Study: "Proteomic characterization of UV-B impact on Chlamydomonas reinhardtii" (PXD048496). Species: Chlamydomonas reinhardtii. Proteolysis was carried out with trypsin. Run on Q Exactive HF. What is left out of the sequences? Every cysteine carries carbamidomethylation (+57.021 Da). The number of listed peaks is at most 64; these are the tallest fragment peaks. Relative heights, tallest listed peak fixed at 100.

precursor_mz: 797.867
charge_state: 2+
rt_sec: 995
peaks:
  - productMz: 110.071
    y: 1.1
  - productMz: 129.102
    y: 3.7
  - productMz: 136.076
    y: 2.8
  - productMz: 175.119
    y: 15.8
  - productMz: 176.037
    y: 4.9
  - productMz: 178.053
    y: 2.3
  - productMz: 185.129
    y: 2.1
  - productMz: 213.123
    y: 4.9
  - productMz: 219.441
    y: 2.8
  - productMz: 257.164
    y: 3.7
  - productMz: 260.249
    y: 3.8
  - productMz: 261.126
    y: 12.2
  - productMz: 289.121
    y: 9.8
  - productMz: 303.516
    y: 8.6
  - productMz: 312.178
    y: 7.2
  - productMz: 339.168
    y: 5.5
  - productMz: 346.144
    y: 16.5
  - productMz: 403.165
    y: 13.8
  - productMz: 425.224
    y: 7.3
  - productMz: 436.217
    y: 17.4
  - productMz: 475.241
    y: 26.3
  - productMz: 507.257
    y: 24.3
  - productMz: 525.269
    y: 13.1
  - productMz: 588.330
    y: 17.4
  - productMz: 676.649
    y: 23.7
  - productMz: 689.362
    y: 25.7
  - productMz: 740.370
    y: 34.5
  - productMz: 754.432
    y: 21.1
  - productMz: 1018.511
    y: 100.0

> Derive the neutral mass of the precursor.
1593.719 Da, which is the difference m/z − 1.00728 multiplied by 2.

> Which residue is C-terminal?
Arginine, i.e. R.

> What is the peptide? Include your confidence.
(+27.99)-M(+15.99)LGGSSGSNATLYHR
Probability: 90%
Runners-up: none close

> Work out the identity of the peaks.
y1 = 175.119; y2 = 312.178; y3 = 475.241; y4 = 588.330; y5 = 689.362; y9 = 1018.511; b1 = 176.037; b2 = 289.121; b3 = 346.144; b4 = 403.165; b4-CH4SO = 339.168; a2 = 261.126; Imm-H = 110.071; Imm-Y = 136.076